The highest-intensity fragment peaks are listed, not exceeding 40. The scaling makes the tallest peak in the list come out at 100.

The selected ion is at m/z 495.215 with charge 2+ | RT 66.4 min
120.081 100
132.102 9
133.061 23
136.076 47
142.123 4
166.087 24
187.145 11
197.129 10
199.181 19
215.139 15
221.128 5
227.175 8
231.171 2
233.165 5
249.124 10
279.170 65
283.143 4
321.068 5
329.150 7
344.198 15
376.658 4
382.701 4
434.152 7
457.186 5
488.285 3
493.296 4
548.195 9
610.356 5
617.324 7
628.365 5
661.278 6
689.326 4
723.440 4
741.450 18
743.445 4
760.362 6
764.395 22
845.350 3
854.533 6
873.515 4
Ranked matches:
* VQC(cam)C(cam)LYF (35%)
Precursor neutral mass: 988.415 Da
Peak identities:
120.08	imm(F)
136.08	imm(Y)
166.09	y1
548.20	b4
329.15	y2
434.15	int. C(cam)C(cam)L
661.28	b5

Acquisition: Material from Rattus norvegicus was analysed. Sample conditions: strain: Sprague-Dawley; material: primary hippocampal neurons; extract: streptavidin pull-down of biotinylated proteins. Digestion was done with trypsin. Fragmentation = HCD.